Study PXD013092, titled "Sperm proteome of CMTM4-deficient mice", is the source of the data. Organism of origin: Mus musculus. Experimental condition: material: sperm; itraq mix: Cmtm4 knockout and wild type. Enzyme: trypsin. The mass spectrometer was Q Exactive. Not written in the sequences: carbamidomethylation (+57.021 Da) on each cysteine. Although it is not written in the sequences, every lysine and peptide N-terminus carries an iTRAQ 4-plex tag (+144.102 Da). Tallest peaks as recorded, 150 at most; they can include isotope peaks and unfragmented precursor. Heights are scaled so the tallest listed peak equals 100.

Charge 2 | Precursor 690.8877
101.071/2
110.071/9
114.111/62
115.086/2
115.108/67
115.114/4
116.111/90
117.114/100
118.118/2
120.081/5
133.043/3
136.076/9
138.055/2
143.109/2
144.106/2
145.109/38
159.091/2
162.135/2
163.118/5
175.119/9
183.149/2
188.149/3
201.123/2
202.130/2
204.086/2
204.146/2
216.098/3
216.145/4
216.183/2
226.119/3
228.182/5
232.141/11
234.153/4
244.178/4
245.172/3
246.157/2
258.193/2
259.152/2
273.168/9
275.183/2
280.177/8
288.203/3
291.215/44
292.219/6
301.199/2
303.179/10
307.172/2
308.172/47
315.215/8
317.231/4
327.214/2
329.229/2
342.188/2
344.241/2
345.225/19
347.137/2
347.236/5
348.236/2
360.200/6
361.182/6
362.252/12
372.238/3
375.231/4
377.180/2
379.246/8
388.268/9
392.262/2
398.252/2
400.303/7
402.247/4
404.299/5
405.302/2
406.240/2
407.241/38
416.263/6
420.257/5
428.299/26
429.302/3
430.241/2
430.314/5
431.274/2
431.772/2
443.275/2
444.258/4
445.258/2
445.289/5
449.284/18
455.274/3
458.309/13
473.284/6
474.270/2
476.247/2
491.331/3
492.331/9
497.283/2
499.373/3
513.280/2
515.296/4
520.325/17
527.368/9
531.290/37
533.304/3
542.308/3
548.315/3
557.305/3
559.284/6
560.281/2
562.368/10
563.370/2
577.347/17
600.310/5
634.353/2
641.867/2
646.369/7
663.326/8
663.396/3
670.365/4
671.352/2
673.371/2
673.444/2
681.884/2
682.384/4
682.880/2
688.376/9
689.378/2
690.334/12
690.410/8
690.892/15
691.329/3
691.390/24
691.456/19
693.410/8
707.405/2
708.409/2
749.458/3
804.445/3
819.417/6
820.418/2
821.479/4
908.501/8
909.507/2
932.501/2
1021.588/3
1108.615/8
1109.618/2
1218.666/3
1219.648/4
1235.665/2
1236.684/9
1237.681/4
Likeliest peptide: QSLSQMLSAK, 0.99
Modified residues: only the fixed ones
Formula: C53[13C]6H105N15[15N]2O18S
Matched intensity: 51%
Backbone bonds with an ion: 8 of 9
Protein's organism: Mus musculus
Order taken from the database: S4-Q5
Ions assigned:
ion	m/z
y1	291.22
y2	362.25
y3	449.28
y4	562.37
y5	693.41
y7	908.50
y8	1021.59
y9	1108.62
b1	273.17
b2	360.20
b3	473.28
b5	688.38
b6	819.42
b7	932.50
y2-H2O	344.24
y2-NH3	345.23
y3-H2O	431.27
y6-NH3	804.45
b2-H2O	342.19
b3-H2O	455.27
b4-H2O	542.31
b5-H2O	670.37
b5-NH3	671.35
a1	245.17
a3	445.29
precursor-H2O(2+)	681.88
precursor-NH3(2+)	682.38
precursor(2+)	690.89
internal-SQM	347.14
Q immonium	101.07
intact tag	145.11
reporter ion	114.11
reporter ion	115.11
reporter ion	115.11
reporter ion	116.11
reporter ion	117.11
reporter ion iso1	118.12
y1 iso1	292.22
y4 iso1	563.37
precursor-NH3(2+) iso1	682.88
b5 iso1	689.38
precursor(2+) iso1	691.39
b6 iso1	820.42
y7 iso1	909.51
y9 iso1	1109.62